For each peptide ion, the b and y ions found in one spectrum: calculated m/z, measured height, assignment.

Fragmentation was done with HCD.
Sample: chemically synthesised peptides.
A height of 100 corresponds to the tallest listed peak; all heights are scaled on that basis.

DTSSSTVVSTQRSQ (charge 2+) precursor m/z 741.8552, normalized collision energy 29
147.0764	8 "y1"
217.0819	14 "b2"
234.1084	5 "y2"
304.1139	4 "b3"
390.2096	9 "y3"
391.1460	6 "b4"
478.1780	4 "b5"
518.2681	10 "y4"
579.2256	5 "b6"
619.3158	21 "y5"
668.8206	1 "b13++"
678.2941	9 "b7"
684.3417	1 "y13++"
706.3478	94 "y6"
777.3625	5 "b8"
805.4163	100 "y7"
904.4847	35 "y8"
1005.5323	28 "y9"
1092.5643	24 "y10"
1179.5964	8 "y11"
1249.6019	2 "b12"
1266.6284	4 "y12"
1336.6339	1 "b13"

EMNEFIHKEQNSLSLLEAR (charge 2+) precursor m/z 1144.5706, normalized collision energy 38
175.1190	66 "y1"
246.1561	100 "y2"
261.0904	27 "b2"
375.1333	53 "b3"
375.1987	24 "y3"
488.2827	23 "y4"
504.1759	42 "b4"
651.2443	28 "b5"
688.3988	34 "y6"
762.9101	22 "y13++"
888.5149	26 "y8"
901.3873	13 "b7"
1002.5579	10 "y9"
1130.6165	38 "y10"
1259.6591	76 "y11"
1387.7540	41 "y12"
1524.8129	10 "y13"

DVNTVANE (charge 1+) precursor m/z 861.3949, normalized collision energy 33
215.1026	37 "b2"
262.1034	15 "y2"
329.1456	46 "b3"
333.1405	11 "y3"
430.1932	100 "b4"
529.2617	13 "b5"
600.2988	7 "b6"

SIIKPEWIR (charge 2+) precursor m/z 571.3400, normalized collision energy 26
175.1190	5 "y1"
201.1234	26 "b2"
314.2074	10 "b3"
350.6925	3 "y5++"
414.7400	19 "y6++"
471.2820	20 "y7++"
474.2823	3 "y3"
527.8240	2 "y8++"
603.3250	1 "y4"
668.3978	2 "b6"
700.3777	100 "y5"
828.4727	26 "y6"
941.5567	22 "y7"
967.5612	2 "b8"

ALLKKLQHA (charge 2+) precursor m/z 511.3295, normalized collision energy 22
185.1284	12 "b2"
227.1139	20 "y2"
298.2125	7 "b3"
355.1725	7 "y3"
362.7269	4 "y6++"
419.2689	48 "y7++"
426.3075	5 "b4"
466.8056	100 "b8++"
468.2565	12 "y4"
475.8109	56 "y8++"
554.4025	7 "b5"
596.3515	25 "y5"
667.4865	7 "b6"
724.4464	20 "y6"
795.5451	19 "b7"
837.5305	16 "y7"

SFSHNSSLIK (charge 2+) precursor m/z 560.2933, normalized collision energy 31
147.1128	77 "y1"
235.1077	32 "b2"
260.1969	29 "y2"
322.1397	6 "b3"
373.2809	6 "y3"
399.7271	45 "y7++"
443.2431	100 "y8++"
459.1987	10 "b4"
516.7773	23 "y9++"
547.3450	16 "y5"
573.2416	13 "b5"
660.2736	10 "b6"
661.3879	58 "y6"
747.3057	26 "b7"
798.4468	32 "y7"
860.3897	48 "b8"
885.4789	81 "y8"
973.4738	26 "b9"

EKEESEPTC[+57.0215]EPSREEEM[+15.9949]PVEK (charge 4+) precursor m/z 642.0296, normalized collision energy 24
147.1128	1 "y1"
258.1448	2 "b2"
276.1554	2 "y2"
366.6559	3 "b6++"
387.1874	2 "b3"
415.1823	4 "b7++"
449.5467	9 "y11+++"
465.7062	4 "b8++"
472.2766	4 "y4"
516.2300	3 "b4"
545.7215	2 "b9++"
545.9045	10 "y13+++"
579.5870	1 "y14+++"
603.2620	4 "b5"
610.2428	3 "b10++"
611.9380	100 "y15+++"
619.3120	1 "y5"
625.2901	2 "y10++"
673.8165	77 "y11++"
732.3046	22 "b6"
738.3378	27 "y12++"
748.3546	1 "y6"
763.9877	2 "b19+++"
818.3531	52 "y13++"
868.8770	14 "y14++"
917.4033	33 "y15++"
930.4051	4 "b8"

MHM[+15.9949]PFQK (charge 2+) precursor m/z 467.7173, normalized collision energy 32
147.1128	23 "y1"
269.1067	100 "b2"
275.1714	14 "y2"
402.1971	41 "y6++"
416.1421	38 "b3"
422.2398	9 "y3"
513.1948	1 "b4"
519.2925	49 "y4"
660.2632	8 "b5"
666.3279	29 "y5"
788.3218	2 "b6"
803.3868	9 "y6"

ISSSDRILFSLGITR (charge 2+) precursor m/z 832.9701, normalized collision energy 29
175.1190	38 "y1"
201.1234	7 "b2"
276.1666	8 "y2"
446.2722	5 "y4"
559.3562	6 "y5"
588.3666	100 "y10++"
646.3155	8 "b6"
646.3882	11 "y6"
732.9121	7 "y13++"
776.4281	5 "y14++"
793.4567	15 "y7"
872.4836	6 "b8"
906.5407	26 "y8"
1019.6248	21 "y9"
1106.5841	5 "b10"
1219.6681	7 "b11"
1276.6896	12 "b12"
1389.7737	12 "b13"
1490.8213	9 "b14"

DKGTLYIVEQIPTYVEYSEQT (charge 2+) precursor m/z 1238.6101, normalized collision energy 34
120.0655	15 "y1"
244.1292	11 "b2"
248.1241	100 "y2"
301.1506	7 "b3"
377.1667	16 "y3"
402.1983	13 "b4"
464.1987	17 "y4"
515.2824	33 "b5"
627.2620	16 "y5"
630.8453	4 "b11++"
678.3457	52 "b6"
729.8956	1 "b13++"
756.3046	7 "y6"
791.4298	64 "b7"
811.4272	3 "b14++"
855.3730	4 "y7"
860.9614	3 "b15++"
890.4982	40 "b8"
1019.5408	19 "b9"
1147.5994	41 "b10"
1216.5369	17 "y10"
1260.6835	27 "b11"

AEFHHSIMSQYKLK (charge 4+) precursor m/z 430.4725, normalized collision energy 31
147.1128	49 "y1"
201.0870	49 "b2"
260.1969	53 "y2"
276.1812	3 "y4++"
340.2105	3 "y5++"
355.1562	11 "b6++"
383.7265	13 "y6++"
388.2918	34 "y3"
411.6983	11 "b7++"
412.2253	3 "y10+++"
449.2468	12 "y7++"
457.9116	9 "y11+++"
477.2185	8 "b8++"
485.2143	11 "b4"
506.9344	8 "y12+++"
520.7346	3 "b9++"
551.3552	66 "y4"
617.8343	26 "y10++"
679.4138	30 "y5"
686.3637	9 "y11++"
709.3052	12 "b6"
766.4457	100 "y6"
822.3893	15 "b7"
897.4863	49 "y7"
953.4298	2 "b8"
1010.5703	6 "y8"
1097.6023	8 "y9"

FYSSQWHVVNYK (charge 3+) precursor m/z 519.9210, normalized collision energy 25
147.1128	2 "y1"
310.1761	2 "y2"
311.1390	8 "b2"
424.2191	2 "y3"
473.2507	2 "y7++"
523.2875	3 "y4"
537.2800	2 "y8++"
580.7960	8 "y9++"
622.3559	4 "y5"
624.3120	100 "y10++"
705.8437	29 "y11++"
759.4148	5 "y6"
945.4941	3 "y7"